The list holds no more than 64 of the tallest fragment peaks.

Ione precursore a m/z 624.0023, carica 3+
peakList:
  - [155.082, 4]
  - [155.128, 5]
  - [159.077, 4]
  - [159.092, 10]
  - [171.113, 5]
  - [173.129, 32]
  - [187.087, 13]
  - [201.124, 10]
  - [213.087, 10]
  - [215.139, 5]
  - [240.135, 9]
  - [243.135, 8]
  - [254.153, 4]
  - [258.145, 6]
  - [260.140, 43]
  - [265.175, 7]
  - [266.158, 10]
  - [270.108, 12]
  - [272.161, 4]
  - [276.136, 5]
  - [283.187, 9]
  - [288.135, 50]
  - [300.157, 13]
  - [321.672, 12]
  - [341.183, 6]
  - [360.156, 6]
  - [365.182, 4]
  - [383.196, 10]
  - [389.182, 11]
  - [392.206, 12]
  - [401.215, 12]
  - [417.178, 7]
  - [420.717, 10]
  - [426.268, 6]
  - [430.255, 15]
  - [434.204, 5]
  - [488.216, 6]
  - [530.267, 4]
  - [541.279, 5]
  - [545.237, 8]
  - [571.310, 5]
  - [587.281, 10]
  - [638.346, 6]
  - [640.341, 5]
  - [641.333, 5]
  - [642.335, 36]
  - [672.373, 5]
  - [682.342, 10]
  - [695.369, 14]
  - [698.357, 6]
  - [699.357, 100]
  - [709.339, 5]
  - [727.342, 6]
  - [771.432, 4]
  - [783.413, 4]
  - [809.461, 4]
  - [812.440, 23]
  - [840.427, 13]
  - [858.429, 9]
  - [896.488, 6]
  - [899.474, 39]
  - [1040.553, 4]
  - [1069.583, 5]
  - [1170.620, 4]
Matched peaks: 699.357 y6, 288.135 b2, 260.140 a2, 899.474 y8, 642.335 y5, 173.129 LS-28 internal, 812.440 y7, 430.255 y3, 300.157 IEG internal, 840.427 b8-18, 401.215 b3, 270.108 GPD internal, 321.672 y5(2+), 201.124 LS internal, 213.087 PD internal, 587.281 b5, 159.092 immonium W, 383.196 IGPD internal, 266.158 y2-17, 283.187 y2, 240.135 GLS-18 internal, 858.429 b8, 243.135 IE internal, 417.178 GPDF internal, 265.175 y2-18, 360.156 PDF internal, 258.145 GLS internal, 488.216 PDFQ internal, 155.128 y1, 215.139 LT internal, 171.113 GL internal, 1069.583 y10, 276.136 FQ internal, 1040.553 b10-18, 155.082 GP internal, 272.161 GLT internal, 530.267 b4, 254.153 GLT-18 internal, 159.077 TG internal, 783.413 b7-18, 1170.620 y11
Sequences that fit:
1) TWIEGLTGLSIGPDFQK(+8.01) [confident, 99%]
Mods: a heavy SILAC label on K17 | Calculated mass: 1868.9764 Da | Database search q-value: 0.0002 | Taxon: Homo sapiens | Measured neutral mass: 1868.985 Da

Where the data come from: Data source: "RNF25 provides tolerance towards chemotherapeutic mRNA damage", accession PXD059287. Species sampled: Homo sapiens. SILAC HAP1 lysates (RIPA, 500 mM NaCl, sonication) pooled 1:1:1, acetone precipitated, trypsin digested; diGly antibody or TiO2 enrichment, SCX fractionation, StageTips; nanoLC C18 55 cm, DDA top15 HCD on Orbitrap. The sample: strain: HAP1; material: cells; dose: 5 µM; time: 4 hours; extract: diGly (ubiquitin remnant) peptide enrichment. The sample was digested using trypsin. Data were collected with HCD fragmentation on Q Exactive Plus.